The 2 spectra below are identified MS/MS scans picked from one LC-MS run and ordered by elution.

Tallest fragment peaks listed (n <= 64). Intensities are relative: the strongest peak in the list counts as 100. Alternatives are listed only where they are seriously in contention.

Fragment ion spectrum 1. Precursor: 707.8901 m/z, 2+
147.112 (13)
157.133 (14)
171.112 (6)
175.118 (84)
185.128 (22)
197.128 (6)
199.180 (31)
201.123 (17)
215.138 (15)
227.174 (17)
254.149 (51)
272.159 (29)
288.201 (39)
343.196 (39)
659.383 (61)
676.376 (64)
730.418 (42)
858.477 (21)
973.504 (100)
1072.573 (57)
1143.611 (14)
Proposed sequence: ASLAVN[Deamidated]QAGAALTAR [98%]
Fragment ions: 973.504 y10; 175.118 y1; 659.383 y7; 1072.573 y11; 254.149 b3-H2O; 730.418 y8; 343.196 b4; 272.159 b3; 185.128 internal LA; 858.477 y9; 201.123 internal SL; 215.138 internal LT; 1143.611 y12; 157.133 internal LA-CO; 171.112 internal AV; 197.128 internal LT-H2O

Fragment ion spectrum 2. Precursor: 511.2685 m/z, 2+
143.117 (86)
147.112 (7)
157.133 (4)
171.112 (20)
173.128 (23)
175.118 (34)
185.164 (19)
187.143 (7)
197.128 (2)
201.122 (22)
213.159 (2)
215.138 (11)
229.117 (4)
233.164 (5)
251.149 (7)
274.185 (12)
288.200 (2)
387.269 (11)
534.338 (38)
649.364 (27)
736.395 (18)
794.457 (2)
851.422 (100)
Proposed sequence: GLN[Deamidated]SN[Deamidated]FIVR [99%]
Fragment ions: 851.422 y7; 143.117 a2; 534.338 y4; 175.118 y1; 649.364 y5; 201.122 internal LN[Deamidated]-CO; 171.112 b2; 185.164 internal IV-CO; 736.395 y6; 274.185 y2; 387.269 y3; 229.117 internal LN[Deamidated]; 213.159 internal IV

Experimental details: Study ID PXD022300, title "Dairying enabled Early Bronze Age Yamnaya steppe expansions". Ancient dental calculus from individuals of the western Eurasian steppe, from the Eneolithic to the Late Bronze Age, was analysed by shotgun palaeoproteomics. The aim was to detect dietary milk proteins and their animal source, and to test whether dairying began at the start of the Early Bronze Age. Each run is one individual's calculus extract. Sample details: organism: Homo sapiens; material: dental calculus (ancient). Digest: trypsin. Tandem mass spectra were obtained on Q Exactive HF.